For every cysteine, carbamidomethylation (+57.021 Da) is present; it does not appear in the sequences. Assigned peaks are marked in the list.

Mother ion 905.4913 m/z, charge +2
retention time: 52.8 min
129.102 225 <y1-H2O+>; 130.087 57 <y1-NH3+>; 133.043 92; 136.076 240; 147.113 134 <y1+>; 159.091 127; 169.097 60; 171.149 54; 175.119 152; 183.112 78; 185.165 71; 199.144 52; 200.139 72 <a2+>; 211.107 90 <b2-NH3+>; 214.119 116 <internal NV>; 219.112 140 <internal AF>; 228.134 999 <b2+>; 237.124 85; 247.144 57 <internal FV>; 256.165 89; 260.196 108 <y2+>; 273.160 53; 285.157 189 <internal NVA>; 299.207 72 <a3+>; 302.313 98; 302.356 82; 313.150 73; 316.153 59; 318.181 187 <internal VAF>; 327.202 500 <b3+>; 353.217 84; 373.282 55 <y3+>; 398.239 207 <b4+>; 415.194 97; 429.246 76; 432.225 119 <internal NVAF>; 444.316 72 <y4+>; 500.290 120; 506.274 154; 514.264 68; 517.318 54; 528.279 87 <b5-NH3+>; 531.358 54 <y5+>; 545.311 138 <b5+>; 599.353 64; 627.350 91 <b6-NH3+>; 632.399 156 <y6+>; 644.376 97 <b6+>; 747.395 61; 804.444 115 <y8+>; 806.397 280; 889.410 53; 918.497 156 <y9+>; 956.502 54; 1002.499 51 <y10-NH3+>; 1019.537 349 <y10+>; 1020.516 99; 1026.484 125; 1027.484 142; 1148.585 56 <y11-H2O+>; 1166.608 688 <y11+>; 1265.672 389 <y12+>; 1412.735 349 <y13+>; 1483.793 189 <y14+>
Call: LNVAFVFTNGDTSAILK
Reliability: 0.99
Also possible: -
PTMs: none
Chemical formula: C83H132N20O25
Explained intensity: 68%
Precursor neutral mass: 1808.968 Da
Residues whose order the peaks leave open: L1-N2, G10-D11

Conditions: Origin (species): Giardia duodenalis assemblage B. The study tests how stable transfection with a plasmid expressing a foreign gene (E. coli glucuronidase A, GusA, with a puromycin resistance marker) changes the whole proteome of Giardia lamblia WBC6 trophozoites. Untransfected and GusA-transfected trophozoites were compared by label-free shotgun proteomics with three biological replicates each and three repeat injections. The sample: strain: WBC6; material: trophozoites; genotype: wild type (untransfected); medium: modified TYI-S-33. Cleaved with trypsin. Which instrument and fragmentation? Q Exactive HF and HCD.